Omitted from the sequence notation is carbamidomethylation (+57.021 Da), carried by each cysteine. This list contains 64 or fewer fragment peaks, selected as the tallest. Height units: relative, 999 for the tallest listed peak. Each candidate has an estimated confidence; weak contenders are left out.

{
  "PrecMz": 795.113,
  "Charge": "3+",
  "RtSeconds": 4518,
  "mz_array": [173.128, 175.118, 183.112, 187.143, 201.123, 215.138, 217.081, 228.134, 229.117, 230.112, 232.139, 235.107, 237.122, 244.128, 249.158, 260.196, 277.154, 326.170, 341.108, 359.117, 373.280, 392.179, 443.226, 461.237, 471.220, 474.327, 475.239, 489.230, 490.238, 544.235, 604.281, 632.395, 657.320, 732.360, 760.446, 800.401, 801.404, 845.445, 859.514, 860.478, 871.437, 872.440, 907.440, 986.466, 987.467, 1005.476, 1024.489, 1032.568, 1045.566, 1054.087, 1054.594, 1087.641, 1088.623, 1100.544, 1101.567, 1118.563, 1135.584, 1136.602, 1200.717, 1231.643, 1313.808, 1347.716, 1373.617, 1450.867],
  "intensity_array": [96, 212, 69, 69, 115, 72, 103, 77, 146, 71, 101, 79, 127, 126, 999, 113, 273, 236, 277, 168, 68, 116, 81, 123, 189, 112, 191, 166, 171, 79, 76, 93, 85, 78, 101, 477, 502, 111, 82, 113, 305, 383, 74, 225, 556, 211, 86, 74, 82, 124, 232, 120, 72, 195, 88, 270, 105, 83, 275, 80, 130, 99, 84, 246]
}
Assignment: IYSEVNNIHILDLVQSATLLK (confidence 0.99)
PTMs: none
Chemical formula: C108H179N27O33
Monoisotopic mass: 2382.3159 Da
Share of listed intensity explained: 28%
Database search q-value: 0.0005
Observed mass: 2382.317 Da
Cleavage: one end was not made by the enzyme
Order taken from the database: I1-Y2, S3-I8, D12-L13, V14-Q15, S16-A17, L20-K21
Peak assignments:
y2 260.196
y3 373.280
y3^2 187.143
y4 474.327
y6 632.395
y8 859.514
y10 1087.641
y11 1200.717
y12 1313.808
y13 1450.867
y19^2 1054.087
b2 277.154
y19-17^2 1045.566
a2 249.158
y19^2 isotope 1054.594

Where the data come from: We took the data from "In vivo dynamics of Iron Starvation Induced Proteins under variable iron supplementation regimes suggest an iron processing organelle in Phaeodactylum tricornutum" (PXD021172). Organism: Phaeodactylum tricornutum. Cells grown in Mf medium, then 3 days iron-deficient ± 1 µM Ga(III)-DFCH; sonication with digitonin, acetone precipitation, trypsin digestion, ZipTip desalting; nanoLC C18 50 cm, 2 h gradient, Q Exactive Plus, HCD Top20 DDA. Sample details: material: cells. The digesting enzyme was trypsin. Source instrument: Q Exactive Plus.